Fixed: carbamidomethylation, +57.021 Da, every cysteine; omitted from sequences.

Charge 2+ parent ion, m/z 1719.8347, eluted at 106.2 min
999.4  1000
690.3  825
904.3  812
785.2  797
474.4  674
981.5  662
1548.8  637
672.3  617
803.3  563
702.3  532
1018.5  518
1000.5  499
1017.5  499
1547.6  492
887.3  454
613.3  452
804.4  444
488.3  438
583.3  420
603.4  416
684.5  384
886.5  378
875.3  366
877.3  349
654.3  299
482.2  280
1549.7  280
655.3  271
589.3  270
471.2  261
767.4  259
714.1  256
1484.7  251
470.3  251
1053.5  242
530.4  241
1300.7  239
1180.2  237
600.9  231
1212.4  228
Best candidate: TTDVTGDITLPDGVEM(ox)VMPGDNITM(ox)TVELITK
Match confidence: 35%
Alternative assignments: TTDVTGDITLPDGVEMVM(ox)PGDNITM(ox)TVELITK (35%); TTDVTGDITLPDGVEM(ox)VM(ox)PGDNITMTVELITK (20%)
Same sequence; the site is what is uncertain.
Protein: Elongation factor Tu (tuf, E8RK92) | Species: Filifactor alocis | Observed mass: 3437.655 Da
Fragment annotation under the best match:
- 474.4: y4
- 603.4: y5
- 672.3: b7-H2O
- 690.3: b7
- 702.3: y6
- 785.2: b8-H2O
- 803.3: b8 or y7
- 886.5: b9-H2O
- 904.3: b9
- 999.4: b10-H2O
- 1000.5: b10-H2O 13C
- 1017.5: b10
- 1547.6: y14

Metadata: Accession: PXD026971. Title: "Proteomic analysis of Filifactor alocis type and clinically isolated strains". Sample source (organism): Filifactor alocis. Experimental condition: material: cells; medium: fastidious anaerobe agar; time: 3 days; extract: tryptic digest (PreOmics iST). Digestion: trypsin. Run on Orbitrap Fusion, fragmented with HCD. Fragment m/z values are accurate only to about 0.5.